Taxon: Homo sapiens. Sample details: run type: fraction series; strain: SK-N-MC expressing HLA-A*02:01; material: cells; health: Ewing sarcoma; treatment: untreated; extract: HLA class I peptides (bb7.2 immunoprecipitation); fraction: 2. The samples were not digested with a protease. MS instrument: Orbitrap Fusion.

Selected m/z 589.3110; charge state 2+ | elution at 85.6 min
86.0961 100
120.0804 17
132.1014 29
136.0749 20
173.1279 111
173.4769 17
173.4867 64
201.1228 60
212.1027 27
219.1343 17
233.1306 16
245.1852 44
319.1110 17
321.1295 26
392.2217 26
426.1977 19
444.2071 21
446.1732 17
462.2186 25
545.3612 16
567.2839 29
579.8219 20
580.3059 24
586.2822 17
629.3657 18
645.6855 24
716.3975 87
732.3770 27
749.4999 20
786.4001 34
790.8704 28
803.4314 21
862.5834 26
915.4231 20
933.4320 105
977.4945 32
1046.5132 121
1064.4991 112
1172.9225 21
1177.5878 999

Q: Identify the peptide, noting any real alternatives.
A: SLSSSPNIM(+15.99)LL (0.99)

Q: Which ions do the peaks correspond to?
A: y1 = 132.1014, y2 = 245.1852, y3 = 392.2217, y6 = 716.3975, y7 = 803.4314, y9 = 977.4945, b2 = 201.1228, b5 = 462.2186, b8 = 786.4001, b9 = 933.4320, b10 = 1046.5132, b5-18 = 444.2071, b9-18 = 915.4231, a2 = 173.1279, p-18^2 = 580.3059, imm L/I = 86.0961